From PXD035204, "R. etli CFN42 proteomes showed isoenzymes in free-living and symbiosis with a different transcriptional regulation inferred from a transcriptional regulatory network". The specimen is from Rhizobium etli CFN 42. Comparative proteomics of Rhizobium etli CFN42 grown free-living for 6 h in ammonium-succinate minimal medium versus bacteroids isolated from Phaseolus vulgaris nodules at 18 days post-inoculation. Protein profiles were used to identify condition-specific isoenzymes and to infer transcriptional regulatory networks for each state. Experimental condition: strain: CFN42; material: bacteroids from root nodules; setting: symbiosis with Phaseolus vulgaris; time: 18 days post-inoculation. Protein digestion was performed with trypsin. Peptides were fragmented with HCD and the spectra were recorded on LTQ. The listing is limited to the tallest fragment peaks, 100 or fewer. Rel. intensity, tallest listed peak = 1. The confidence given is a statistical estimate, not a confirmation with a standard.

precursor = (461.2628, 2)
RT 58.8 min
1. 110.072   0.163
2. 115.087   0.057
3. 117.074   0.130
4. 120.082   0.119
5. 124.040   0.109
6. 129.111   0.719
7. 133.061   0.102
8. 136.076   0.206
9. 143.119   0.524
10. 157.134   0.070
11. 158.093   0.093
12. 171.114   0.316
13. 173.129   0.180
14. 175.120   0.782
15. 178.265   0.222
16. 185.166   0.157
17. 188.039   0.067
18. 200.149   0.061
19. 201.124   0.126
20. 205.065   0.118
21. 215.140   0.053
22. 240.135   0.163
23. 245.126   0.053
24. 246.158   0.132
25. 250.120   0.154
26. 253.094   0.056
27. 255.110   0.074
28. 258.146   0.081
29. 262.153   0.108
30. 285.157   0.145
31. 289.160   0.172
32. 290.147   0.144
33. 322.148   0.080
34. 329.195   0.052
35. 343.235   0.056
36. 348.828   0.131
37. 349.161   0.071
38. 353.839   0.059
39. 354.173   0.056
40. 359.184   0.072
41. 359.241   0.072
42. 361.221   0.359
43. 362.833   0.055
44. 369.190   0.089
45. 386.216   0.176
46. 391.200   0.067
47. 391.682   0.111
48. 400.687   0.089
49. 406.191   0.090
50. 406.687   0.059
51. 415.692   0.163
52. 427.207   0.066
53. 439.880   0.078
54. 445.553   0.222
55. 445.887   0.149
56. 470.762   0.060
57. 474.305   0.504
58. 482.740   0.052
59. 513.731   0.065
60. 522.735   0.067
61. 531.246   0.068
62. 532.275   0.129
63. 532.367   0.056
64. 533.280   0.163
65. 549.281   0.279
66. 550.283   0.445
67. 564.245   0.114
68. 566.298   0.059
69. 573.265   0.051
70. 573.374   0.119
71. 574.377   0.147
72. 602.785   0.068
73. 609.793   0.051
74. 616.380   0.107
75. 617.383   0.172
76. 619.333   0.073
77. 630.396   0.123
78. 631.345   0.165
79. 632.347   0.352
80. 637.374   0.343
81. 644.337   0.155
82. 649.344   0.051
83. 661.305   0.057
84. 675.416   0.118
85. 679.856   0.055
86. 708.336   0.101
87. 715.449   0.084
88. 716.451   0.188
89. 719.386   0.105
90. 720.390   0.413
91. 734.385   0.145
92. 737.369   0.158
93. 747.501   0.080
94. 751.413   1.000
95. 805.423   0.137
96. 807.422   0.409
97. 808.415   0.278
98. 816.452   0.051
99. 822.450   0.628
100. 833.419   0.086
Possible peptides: {"VANYLVSR": 0.99}
Mods: none
Calculated mass: 920.5080 Da
Precursor mass error: +3.3 ppm
Bond coverage: 7 of 7
Species: Rhizobium etli
Order taken from the database: none
Assigned peaks: 136.076 imm. Y | 143.119 a2 | 158.093 y1-NH3 | 171.114 b2 | 175.120 y1 | 245.126 y2-NH3 | 262.153 y2 | 285.157 b3 | 361.221 y3 | 391.200 internal NYL | 474.305 y4 | 637.374 y5 | 734.385 y6-NH3 | 751.413 y6 | 805.423 y7-NH3 | 822.450 y7